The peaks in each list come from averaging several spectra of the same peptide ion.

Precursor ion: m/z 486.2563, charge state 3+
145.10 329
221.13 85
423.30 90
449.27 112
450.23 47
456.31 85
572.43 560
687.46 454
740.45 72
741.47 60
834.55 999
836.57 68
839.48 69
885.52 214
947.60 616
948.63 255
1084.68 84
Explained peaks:
572.43: y_5
687.46: y_6 +D
834.55: y_7 +F
947.60: y_8 +L
1084.68: y_9 +H
885.52: b_8
456.31: y_4-NH3
145.10: a_2
423.30: y_11-H2O^3+ or y_11-NH3^3+
948.63: y_8 isotope
ID: ATAEHLFDVINAR (confidence 90%)
Monoisotopic mass: 1455.7470 Da
Matched intensity: 88%
Order not shown by the fragments: A1-E4, V9-R13

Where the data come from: Species: Zea mays. Fragmentation used: HCD. Fragment tolerance: 0.5 m/z.